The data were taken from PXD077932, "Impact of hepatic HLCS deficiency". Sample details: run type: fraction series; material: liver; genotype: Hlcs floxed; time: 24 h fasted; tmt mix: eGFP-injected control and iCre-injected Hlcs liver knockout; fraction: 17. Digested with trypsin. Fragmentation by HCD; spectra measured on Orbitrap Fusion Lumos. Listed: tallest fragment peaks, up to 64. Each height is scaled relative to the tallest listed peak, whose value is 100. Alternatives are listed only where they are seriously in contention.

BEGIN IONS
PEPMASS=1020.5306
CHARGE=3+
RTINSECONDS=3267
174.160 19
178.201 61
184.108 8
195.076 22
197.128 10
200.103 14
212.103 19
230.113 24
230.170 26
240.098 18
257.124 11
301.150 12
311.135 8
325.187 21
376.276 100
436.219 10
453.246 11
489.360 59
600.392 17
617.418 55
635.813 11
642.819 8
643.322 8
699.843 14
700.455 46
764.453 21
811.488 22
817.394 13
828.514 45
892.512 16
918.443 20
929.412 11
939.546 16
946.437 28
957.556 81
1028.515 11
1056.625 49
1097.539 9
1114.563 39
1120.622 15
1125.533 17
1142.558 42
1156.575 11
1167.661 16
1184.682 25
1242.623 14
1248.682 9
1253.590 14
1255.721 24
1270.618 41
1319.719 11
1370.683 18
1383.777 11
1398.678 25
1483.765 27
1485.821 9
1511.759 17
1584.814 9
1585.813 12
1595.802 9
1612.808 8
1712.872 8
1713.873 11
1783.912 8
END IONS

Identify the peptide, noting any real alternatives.
NPSTNFREPVQQLTQAQVEQM(+15.99)QLK(+229.16)
Estimated confidence: very high, 99%
Lower-ranked matches: none

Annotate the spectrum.
  184.108 a2+
  195.076 b2-NH3+
  197.128 internal PV
  200.103 internal QA
  212.103 b2+
  230.113 internal TQ
  230.170 tag ion
  257.124 internal QQ
  301.150 internal TQA
  325.187 internal PVQ
  376.276 y1+
  453.246 internal PVQQ
  489.360 y2+
  600.392 y3-NH3+
  617.418 y3+
  635.813 b11++
  699.843 b12++
  700.455 y4-CH4SO+
  764.453 y4+
  817.394 b7+
  828.514 y5-CH4SO+
  892.512 y5+
  918.443 a8+
  929.412 b8-NH3+
  946.437 b8+
  957.556 y6-CH4SO+
  1056.625 y7-CH4SO+
  1114.563 a10+
  1120.622 y7+
  1125.533 b10-NH3+
  1142.558 b10+
  1184.682 y8-CH4SO+
  1242.623 a11+
  1248.682 y8+
  1253.590 b11-NH3+
  1255.721 y9-CH4SO+
  1270.618 b11+
  1319.719 y9+
  1370.683 a12+
  1383.777 y10-CH4SO+
  1398.678 b12+
  1483.765 a13+
  1511.759 b13+
  1584.814 a14+
  1585.813 a14+ isotope
  1612.808 b14+

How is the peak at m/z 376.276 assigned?
The ion at m/z 376.276 is y1+, corresponding to the last residue (K), charge 1+.

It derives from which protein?
Spermidine synthase (Srm, Q64674), residues 254 to 277.